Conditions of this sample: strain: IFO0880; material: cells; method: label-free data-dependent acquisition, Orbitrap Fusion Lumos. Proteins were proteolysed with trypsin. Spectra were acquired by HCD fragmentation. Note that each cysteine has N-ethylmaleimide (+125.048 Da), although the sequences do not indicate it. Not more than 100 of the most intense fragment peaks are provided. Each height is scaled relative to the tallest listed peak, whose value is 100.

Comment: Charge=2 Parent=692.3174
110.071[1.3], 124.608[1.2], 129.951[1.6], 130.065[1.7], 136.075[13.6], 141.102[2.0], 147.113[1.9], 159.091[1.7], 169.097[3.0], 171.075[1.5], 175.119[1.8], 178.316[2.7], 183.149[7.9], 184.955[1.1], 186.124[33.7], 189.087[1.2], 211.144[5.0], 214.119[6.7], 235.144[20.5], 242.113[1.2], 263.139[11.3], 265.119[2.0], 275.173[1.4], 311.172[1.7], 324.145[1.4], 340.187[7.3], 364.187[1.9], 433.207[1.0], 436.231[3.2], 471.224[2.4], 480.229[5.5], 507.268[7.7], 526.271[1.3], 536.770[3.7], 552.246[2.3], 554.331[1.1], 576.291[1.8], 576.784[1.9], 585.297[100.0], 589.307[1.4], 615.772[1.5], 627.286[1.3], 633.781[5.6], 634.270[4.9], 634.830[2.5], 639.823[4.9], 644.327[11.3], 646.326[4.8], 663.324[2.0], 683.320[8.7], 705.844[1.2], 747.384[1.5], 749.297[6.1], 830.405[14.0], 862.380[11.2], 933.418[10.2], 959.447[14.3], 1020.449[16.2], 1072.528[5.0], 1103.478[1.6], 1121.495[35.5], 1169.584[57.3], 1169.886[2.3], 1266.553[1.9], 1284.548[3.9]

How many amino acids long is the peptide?
It has 11 residues.

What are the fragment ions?
* 136.08 = imm Y
* 147.11 = y1
* 235.14 = a2
* 263.14 = b2
* 275.17 = y2
* 364.19 = b3
* 433.21 = b4-H2O
* 552.25 = y9-H2O++
* 633.78 = y10-H2O++
* 634.27 = y4
* 749.30 = y5
* 862.38 = y6
* 933.42 = y7
* 1020.45 = y8
* 1103.48 = y9-H2O
* 1121.50 = y9
* 1266.55 = y10-H2O

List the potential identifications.
1. VYTSALDCMQK - 0.99
Looks chimeric with: NVPIEWHAFNR (2+, m/z 691.85): y1 175.12, b2 214.12, b3 311.17, y3 436.23, y4 507.27, y5 644.33, y6 830.41, y7 959.45, y8 1072.53, y9 1169.58